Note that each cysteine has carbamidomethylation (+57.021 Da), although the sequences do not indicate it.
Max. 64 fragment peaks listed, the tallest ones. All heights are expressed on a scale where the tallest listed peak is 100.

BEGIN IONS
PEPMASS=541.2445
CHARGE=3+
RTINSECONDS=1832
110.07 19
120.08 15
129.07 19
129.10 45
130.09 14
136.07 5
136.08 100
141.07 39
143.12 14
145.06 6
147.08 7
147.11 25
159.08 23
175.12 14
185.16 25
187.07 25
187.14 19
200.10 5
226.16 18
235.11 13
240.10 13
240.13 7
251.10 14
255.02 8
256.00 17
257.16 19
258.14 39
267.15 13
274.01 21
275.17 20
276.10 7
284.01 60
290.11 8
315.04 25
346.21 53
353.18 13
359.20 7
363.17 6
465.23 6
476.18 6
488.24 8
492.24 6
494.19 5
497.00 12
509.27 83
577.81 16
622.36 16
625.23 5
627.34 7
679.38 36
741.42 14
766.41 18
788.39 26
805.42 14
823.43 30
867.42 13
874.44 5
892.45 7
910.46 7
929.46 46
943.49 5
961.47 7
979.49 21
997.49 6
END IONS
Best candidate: ADYSGMSSGSGLYAQK (prob. 0.99)
PTMs: none; Elemental formula: C68H104N18O26S; Calculated mass: 1620.7090 Da; Precursor error: +1.7 ppm; Explained intensity: 55%; Protein: Serpin B13 (SERPINB13, Q9UIV8); Position in protein: 314-329; Taxon: Homo sapiens
Assignments: 147.11 = y1+ | 275.17 = y2+ | 346.21 = y3+ | 509.27 = y4+ | 622.36 = y5+ | 679.38 = y6+ | 766.41 = y7+ | 823.43 = y8+ | 910.46 = y9+ | 997.49 = y10+ | 187.07 = b2+ | 494.19 = b5+ | 625.23 = b6+ | 129.10 = y1-H2O+ | 130.09 = y1-NH3+ | 257.16 = y2-H2O+ | 258.14 = y2-NH3+ | 492.24 = y4-NH3+ | 805.42 = y8-H2O+ | 892.45 = y9-H2O+ | 979.49 = y10-H2O+ | 476.18 = b5-H2O+ | 159.08 = a2+ | 145.06 = int SG | 200.10 = int AQ | 235.11 = int YA | 251.10 = int YS | 276.10 = int SGM | 363.17 = int YAQ | 136.08 = Y immonium

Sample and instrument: Sample species: Homo sapiens. Enzyme used for proteolysis: trypsin. Fragmentation = HCD.